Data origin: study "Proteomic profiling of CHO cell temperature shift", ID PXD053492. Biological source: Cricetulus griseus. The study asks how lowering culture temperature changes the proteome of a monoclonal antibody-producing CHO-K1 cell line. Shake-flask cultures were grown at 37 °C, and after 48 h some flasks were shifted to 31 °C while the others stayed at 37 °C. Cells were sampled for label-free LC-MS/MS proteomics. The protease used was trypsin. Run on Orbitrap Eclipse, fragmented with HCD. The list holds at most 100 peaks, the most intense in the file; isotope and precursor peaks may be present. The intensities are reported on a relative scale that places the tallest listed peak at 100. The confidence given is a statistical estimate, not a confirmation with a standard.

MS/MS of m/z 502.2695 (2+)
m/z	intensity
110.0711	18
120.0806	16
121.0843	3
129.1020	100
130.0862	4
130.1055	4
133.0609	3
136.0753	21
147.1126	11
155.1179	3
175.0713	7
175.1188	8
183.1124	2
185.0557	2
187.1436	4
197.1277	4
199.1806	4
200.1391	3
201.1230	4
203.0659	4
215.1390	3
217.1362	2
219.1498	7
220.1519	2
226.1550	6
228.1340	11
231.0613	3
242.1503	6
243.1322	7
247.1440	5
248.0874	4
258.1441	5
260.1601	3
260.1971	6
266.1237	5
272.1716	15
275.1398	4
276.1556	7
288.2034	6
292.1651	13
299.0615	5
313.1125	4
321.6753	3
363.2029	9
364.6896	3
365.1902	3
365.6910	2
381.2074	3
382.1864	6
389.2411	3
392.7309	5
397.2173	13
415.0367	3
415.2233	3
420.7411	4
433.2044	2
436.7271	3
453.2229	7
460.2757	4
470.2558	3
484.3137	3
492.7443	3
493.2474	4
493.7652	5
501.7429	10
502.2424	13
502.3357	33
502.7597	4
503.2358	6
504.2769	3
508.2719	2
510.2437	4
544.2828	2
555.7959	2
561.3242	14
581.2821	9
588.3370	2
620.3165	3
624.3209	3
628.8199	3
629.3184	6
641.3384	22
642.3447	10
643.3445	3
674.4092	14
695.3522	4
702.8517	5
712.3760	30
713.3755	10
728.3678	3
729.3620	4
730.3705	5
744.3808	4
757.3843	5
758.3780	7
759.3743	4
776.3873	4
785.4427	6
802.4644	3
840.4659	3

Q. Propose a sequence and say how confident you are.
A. YKAPFHQL, high, 99%

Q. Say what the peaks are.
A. 712.3760 y6 | 641.3384 y5 | 136.0753 immonium Y | 110.0711 immonium H | 120.0806 immonium F | 292.1651 b2 | 397.2173 y3 | 713.3755 y6+i | 642.3447 y5+i | 363.2029 b3 | 453.2229 int APFH | 243.1322 y2-NH3 | 242.1503 y2-H2O | 382.1864 int PFH | 493.7652 prec-NH3^2 | 695.3522 y6-NH3 | 744.3808 b6 | 420.7411 y7^2 | 510.2437 int PFHQ | 275.1398 b2-NH3 | 840.4659 y7 | 643.3445 y5+2i | 436.7271 b7^2 | 624.3209 y5-NH3 | 260.1601 y2 | 121.0843 immonium F+i | 544.2828 y4